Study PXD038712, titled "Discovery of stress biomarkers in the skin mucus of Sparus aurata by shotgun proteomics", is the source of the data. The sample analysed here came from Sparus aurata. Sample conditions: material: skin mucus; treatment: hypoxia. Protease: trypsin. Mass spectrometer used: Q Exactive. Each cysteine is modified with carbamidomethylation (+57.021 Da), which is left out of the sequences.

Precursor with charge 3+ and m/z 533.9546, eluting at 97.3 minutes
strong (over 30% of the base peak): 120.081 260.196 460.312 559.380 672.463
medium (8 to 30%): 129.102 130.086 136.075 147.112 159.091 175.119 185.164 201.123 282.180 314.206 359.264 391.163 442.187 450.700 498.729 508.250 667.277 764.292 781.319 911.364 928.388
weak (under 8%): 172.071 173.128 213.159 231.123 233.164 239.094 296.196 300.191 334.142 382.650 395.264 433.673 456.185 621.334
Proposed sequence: KHDNGDNFLVTVLK, 99%
Formula: C71H114N20O22 | Error: +0.2 ppm | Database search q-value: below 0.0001 | Organism: Sparus aurata | Measured neutral mass: 1598.842 Da
Assigned peaks: {"120.081": "Imm-F", "129.102": "y1-H2O", "130.086": "y1-NH3", "147.112": "y1", "172.071": "NG internal", "173.128": "VT-CO internal", "185.164": "LV-CO internal", "201.123": "VT internal", "213.159": "LV internal", "260.196": "y2", "282.180": "VTV-H2O internal", "296.196": "LVT-H2O internal", "300.191": "VTV internal", "314.206": "LVT internal", "334.142": "b6^2", "359.264": "y3", "382.650": "b7-NH3^2", "391.163": "b7^2", "456.185": "b8-NH3^2", "460.312": "y4", "559.380": "y5", "667.277": "b6", "672.463": "y6", "764.292": "b7-NH3", "781.319": "b7", "911.364": "b8-NH3", "928.388": "b8"}